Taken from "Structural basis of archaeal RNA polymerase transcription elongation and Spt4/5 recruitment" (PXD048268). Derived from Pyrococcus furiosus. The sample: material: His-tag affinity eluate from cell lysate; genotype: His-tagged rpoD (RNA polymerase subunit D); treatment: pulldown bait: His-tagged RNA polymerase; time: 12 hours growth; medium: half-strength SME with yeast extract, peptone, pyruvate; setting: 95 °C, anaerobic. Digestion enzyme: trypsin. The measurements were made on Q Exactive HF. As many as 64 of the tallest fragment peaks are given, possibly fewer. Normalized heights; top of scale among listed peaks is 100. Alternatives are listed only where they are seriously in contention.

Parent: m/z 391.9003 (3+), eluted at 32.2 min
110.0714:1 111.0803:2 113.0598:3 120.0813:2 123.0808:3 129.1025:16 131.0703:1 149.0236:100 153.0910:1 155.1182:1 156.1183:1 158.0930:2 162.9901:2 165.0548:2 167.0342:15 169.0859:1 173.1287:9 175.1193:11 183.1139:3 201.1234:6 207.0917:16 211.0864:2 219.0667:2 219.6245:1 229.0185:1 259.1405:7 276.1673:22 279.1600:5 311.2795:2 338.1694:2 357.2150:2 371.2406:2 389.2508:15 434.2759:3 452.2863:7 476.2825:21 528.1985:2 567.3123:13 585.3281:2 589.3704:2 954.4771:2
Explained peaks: 175.1193 y1+ +R; 276.1673 y2+ +T; 389.2508 y3+ +I; 476.2825 y4+ +S; 589.3704 y5+ +L; 357.2150 b3+ +EVK; 585.3281 b5+ +LD; 158.0930 y1-NH3+; 259.1405 y2-NH3+; 371.2406 y3-H2O+; 452.2863 b4-H2O+; 567.3123 b5-H2O+; 201.1234 a2+
Assignment: EVKLDLSITR (secure)
Matched intensity: 36%; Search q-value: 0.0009; Observed mass: 1172.679 Da